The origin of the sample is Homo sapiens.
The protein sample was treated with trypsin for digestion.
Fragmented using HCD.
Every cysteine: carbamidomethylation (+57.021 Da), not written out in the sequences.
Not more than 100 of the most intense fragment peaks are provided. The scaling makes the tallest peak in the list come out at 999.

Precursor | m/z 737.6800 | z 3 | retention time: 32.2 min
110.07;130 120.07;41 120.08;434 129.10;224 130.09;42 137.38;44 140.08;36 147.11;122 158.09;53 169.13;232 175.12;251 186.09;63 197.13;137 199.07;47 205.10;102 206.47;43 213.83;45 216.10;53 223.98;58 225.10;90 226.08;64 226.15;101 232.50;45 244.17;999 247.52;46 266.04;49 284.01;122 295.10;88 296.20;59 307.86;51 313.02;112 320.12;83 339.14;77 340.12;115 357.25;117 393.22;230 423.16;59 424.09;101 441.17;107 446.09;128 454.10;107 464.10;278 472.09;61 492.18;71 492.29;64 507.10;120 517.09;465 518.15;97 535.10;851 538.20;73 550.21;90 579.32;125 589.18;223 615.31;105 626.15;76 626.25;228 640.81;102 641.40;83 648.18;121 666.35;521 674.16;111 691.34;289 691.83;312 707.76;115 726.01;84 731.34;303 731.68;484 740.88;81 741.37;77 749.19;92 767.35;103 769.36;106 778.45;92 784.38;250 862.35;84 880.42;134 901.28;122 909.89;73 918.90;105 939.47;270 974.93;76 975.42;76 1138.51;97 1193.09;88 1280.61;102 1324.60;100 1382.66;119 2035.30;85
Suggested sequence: QGGNTNASVTDEEEHGNILPK at M+1
Certainty: tentative, 50%
Alternatives: QGGNTN[Deamidated]ASVTDEEEHGNILPK (doubtful, 35%)
Protein match: WD repeat-containing protein 53 (WDR53, Q7Z5U6)
Ion assignments (best match):
110.07,imm(H)
129.10,y1-H2O
130.09,y1-NH3
147.11,y1
158.09,a2
186.09,b2
225.10,b3-H2O
226.08,b3-NH3
226.15,y2-H2O
244.17,y2
339.14,b4-H2O
340.12,b4-NH3
357.25,y3
441.17,b5-NH3
626.25,b7-NH3
640.81,y11^2
641.40,y6
691.34,y12^2
691.83,y12^2 iso1
731.34,p-H2O^3
731.68,p-NH3^3
740.88,y13^2
778.45,y7
784.38,y14^2
862.35,b17-NH3^2
974.93,b19-H2O^2
975.42,b19-NH3^2
1280.61,y11